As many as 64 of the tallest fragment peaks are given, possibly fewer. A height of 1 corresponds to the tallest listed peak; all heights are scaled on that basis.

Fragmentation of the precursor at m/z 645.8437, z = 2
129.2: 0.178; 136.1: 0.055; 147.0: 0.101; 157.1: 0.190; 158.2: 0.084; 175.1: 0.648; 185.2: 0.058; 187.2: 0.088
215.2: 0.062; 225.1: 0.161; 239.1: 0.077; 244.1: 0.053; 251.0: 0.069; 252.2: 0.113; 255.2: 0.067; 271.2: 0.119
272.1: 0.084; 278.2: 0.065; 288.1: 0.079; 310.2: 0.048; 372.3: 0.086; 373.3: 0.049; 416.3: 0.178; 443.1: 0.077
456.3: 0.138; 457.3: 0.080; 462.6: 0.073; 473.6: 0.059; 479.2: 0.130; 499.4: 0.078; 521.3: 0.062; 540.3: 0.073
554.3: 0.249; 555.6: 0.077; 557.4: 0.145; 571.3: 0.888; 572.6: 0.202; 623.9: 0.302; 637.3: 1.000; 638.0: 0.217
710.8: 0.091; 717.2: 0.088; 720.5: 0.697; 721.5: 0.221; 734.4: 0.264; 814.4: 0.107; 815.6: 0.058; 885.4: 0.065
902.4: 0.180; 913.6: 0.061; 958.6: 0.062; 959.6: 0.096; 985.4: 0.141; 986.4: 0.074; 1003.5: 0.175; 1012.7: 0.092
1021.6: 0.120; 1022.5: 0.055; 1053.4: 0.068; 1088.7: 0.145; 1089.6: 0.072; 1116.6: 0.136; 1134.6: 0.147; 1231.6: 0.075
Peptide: RLGEDYPATIR (confident)
Mods: none
Elemental formula: C56H91N17O18
Calculated mass: 1289.6728 Da
Protein match: OsmC-like protein (MSMEG_2421, A0QV23)
Residues: 60-70
Protein's organism: Mycolicibacterium smegmatis
Observed mass: 1289.673 Da
Peak annotations: 129.2 (a1); 136.1 (Y immonium); 157.1 (y1-H2O); 175.1 (y1); 252.2 (b2-H2O); 271.2 (y2-NH3); 288.1 (y2); 310.2 (b3-NH3); 372.3 (y3-NH3); 416.3 (b7++); 456.3 (b4); 540.3 (y5-NH3); 554.3 (b5-NH3); 557.4 (y5); 571.3 (b5); 637.3 (precursor-H2O++); 717.2 (b6-NH3); 720.5 (y6); 721.5 (y6 isotope); 734.4 (b6); 814.4 (b7-NH3); 815.6 (b7-NH3 isotope); 885.4 (b8-NH3); 902.4 (b8); 985.4 (b9-H2O); 1003.5 (b9); 1021.6 (y9); 1022.5 (y9 isotope); 1116.6 (b10); 1134.6 (y10)

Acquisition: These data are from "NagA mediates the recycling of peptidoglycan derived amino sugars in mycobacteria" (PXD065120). The sample was prepared from Mycolicibacterium smegmatis. Sample conditions: material: whole cells; medium: Middlebrook 7H9; time: mid-exponential phase (OD600 0.8); genotype: nagA deletion mutant. Protease: trypsin. Measured on Orbitrap Fusion. Fragment tolerance: 0.5 m/z.